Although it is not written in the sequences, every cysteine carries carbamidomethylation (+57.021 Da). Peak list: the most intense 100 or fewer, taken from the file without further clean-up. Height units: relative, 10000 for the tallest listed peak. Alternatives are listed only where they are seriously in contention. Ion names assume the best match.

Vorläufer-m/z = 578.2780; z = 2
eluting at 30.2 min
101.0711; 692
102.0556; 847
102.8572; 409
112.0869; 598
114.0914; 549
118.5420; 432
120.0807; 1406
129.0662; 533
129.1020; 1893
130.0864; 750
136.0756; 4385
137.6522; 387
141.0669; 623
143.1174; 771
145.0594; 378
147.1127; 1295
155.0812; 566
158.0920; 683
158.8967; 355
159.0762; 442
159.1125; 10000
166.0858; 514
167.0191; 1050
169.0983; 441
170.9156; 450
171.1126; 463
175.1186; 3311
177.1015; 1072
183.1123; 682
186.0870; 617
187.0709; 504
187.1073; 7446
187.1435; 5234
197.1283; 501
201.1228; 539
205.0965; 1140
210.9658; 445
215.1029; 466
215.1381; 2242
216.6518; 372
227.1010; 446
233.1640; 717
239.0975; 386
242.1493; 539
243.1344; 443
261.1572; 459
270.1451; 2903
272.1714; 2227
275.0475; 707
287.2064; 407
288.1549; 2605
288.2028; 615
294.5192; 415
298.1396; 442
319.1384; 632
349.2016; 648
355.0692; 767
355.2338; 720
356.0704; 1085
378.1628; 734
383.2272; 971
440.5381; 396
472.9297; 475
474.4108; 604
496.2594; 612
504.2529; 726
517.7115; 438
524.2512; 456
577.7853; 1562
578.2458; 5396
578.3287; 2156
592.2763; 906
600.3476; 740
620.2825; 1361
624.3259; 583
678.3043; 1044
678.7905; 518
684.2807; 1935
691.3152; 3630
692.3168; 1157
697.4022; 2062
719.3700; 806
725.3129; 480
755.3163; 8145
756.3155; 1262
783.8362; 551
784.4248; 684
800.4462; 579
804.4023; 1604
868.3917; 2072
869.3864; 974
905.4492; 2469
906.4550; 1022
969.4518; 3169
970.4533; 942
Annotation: 112.0869 is Imm-R-NH3, 158.0920 is y1-NH3, 159.1125 is a2, 169.0983 is b2-H2O, 175.1186 is y1, 183.1123 is int VT-H2O, 187.1073 is b2, 187.1435 is int TI-CO, 197.1283 is int TI-H2O, 201.1228 is int VT, 215.1381 is int TI, 270.1451 is b3-H2O, 288.1549 is b3, 378.1628 is y6^2, 383.2272 is b4-H2O, 524.2512 is y4, 620.2825 is y5-CH4SO, 684.2807 is y5, 691.3152 is y6-CH4SO, 692.3168 is y6-CH4SO+i, 755.3163 is y6, 756.3155 is y6+i, 804.4023 is y7-CH4SO, 868.3917 is y7, 905.4492 is y8-CH4SO, 906.4550 is y8-CH4SO+i, 969.4518 is y8, 970.4533 is y8+i
Best hit: SVTIACM(ox)TTR, probability 0.99
Modified residues: oxidation on M7 | Chemical formula: C45H82N14O17S2 | Calculated monoisotopic mass: 1154.5424 Da | Cleavages seen: 6 of 9 | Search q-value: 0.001 | Neutral mass: 1154.541 Da

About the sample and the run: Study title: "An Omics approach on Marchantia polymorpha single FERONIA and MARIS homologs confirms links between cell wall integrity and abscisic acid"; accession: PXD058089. The sample was taken from Marchantia polymorpha. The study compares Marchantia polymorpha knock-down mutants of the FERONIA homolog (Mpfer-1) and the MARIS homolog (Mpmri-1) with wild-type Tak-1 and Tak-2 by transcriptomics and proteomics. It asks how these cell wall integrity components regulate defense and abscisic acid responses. Experimental condition: run type: fraction series; material: thallus with rhizoids; pooled conditions: Tak-1, Tak-2, Mpfer-1, Mpmri-1; extract: strong cation exchange fractionation; fraction: SCX fraction 5. Protease for the digest: trypsin. These are HCD spectra acquired on Q Exactive Plus.